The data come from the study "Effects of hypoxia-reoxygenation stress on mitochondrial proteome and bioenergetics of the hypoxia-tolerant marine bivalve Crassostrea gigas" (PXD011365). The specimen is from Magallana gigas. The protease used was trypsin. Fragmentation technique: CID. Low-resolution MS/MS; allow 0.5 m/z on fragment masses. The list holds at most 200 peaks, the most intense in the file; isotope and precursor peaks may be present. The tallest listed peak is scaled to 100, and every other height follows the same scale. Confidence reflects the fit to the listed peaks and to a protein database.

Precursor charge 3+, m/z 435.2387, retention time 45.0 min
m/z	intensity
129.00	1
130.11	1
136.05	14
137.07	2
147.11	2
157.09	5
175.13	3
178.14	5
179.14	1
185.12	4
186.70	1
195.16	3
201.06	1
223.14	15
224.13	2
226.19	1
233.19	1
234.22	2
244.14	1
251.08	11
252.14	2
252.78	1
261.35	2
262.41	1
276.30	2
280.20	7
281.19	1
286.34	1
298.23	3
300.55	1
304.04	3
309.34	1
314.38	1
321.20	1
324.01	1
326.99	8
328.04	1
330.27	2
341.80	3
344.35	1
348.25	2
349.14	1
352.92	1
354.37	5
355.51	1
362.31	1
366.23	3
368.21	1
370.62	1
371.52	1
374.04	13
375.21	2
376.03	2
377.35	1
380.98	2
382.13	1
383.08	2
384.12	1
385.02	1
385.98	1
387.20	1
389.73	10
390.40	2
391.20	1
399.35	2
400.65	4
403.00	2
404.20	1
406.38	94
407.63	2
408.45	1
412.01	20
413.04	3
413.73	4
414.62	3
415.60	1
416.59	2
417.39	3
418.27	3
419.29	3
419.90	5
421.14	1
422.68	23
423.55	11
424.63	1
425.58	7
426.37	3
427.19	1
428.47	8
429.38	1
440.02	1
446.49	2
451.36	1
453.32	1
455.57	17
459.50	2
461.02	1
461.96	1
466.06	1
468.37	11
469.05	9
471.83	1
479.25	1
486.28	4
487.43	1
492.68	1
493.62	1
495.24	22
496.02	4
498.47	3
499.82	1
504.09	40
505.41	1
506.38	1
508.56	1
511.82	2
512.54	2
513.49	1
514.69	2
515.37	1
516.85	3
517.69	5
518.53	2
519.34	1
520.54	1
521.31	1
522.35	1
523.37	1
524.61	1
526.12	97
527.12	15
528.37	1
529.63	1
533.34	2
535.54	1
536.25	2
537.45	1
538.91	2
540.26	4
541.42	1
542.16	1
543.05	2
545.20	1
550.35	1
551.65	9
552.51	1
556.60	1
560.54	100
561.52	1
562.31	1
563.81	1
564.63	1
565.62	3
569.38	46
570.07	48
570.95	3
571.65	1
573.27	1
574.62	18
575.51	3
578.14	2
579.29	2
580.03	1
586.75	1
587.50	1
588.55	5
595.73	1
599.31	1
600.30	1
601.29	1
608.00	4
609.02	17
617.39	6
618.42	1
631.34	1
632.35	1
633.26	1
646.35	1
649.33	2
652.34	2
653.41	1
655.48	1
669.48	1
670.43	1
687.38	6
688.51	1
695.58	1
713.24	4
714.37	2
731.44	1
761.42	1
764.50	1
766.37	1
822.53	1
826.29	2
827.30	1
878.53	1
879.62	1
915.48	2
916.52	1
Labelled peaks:
y5: 617.39
y9²⁺: 560.54
y10²⁺ +P: 609.02
y10³⁺: 406.38
b2 +SP: 185.12
b3 +I: 298.23
b5 +QN: 540.26
b6 +F: 687.38
y4-H2O: 486.28
b3-H2O: 280.20
a2: 157.09
y9³⁺ or y6-H2O²⁺: 374.04
y8-NH3²⁺ or y8-H2O²⁺: 495.24
y4 or y8²⁺: 504.09
y4-H2O M+1: 487.43
b5 M+1: 541.42
y5 M+1: 618.42
b6 M+1: 688.51
Best match: SPIQNFLDKNK
Estimated confidence: 99%
Modified residues: none
Monoisotopic mass: 1302.6932 Da
Error: +0.8 ppm
Cleavages seen: 5 of 10
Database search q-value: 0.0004
Protein: Methylmalonyl-CoA epimerase, mitochondrial (A0A8W8IAC4)
Location: 100-110
Measured neutral mass: 1302.694 Da
Residues whose order the peaks leave open: Q4-N5, L7-K11